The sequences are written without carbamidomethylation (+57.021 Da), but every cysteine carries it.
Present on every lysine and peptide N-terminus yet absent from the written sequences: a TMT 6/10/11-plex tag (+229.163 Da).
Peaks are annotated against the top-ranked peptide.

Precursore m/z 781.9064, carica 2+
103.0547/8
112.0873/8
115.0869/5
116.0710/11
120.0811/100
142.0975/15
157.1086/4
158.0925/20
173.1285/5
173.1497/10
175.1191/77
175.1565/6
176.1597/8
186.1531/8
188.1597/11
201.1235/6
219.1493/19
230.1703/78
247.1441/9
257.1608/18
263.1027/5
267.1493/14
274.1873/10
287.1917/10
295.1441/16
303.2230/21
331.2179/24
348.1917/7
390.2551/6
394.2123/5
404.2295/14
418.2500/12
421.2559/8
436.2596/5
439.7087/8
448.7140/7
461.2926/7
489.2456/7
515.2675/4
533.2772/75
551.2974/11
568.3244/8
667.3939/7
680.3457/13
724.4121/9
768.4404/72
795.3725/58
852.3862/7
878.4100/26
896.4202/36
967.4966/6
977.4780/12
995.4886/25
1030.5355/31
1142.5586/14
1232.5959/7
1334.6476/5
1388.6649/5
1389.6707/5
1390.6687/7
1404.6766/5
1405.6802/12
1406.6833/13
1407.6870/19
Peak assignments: [(175.1191, "y1 +R"), (274.1873, "y2 +V"), (421.2559, "y3 +F"), (568.3244, "y4 +F"), (667.3939, "y5 +V"), (768.4404, "y6 +T"), (1030.5355, "y8 +FD"), (1232.5959, "y10 +SD"), (331.2179, "b1 +T"), (418.2500, "b2 +S"), (533.2772, "b3 +D"), (680.3457, "b4 +F"), (795.3725, "b5 +D"), (896.4202, "b6 +T"), (995.4886, "b7 +V"), (1142.5586, "b8 +F"), (157.1086, "y1-H2O"), (158.0925, "y1-NH3"), (257.1608, "y2-NH3"), (404.2295, "y3-NH3"), (551.2974, "y4-NH3"), (515.2675, "b3-H2O"), (878.4100, "b6-H2O"), (977.4780, "b7-H2O"), (303.2230, "a1"), (390.2551, "a2"), (967.4966, "a7"), (173.1285, "internal-TV-CO"), (201.1235, "internal-TV"), (219.1493, "internal-VF-CO"), (247.1441, "internal-VF"), (263.1027, "internal-DF"), (267.1493, "internal-FF-CO"), (295.1441, "internal-FF"), (348.1917, "internal-TVF"), (394.2123, "internal-VFF"), (112.0873, "immonium R-NH3"), (120.0811, "immonium F"), (230.1703, "intact tag")]
Match: TSDFDTVFFVR - very high
Theoretical neutral mass: 1561.7979 Da
Bonds covered: 10 of 10
Species: Mus musculus
Precursor neutral mass: 1561.798 Da

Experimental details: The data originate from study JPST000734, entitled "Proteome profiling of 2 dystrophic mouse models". Sample: Mus musculus. The sample: strain: C57BL/6 background; material: tibialis anterior muscle; health: mixed: healthy and Duchenne muscular dystrophy models; time: 16 weeks of age; multiplexed genotypes: wild type, mdx, mdx52 (3 mice each); fraction: IEF fraction 23. Proteins were cut into peptides with trypsin. Instrument: Q Exactive (fragmentation by HCD).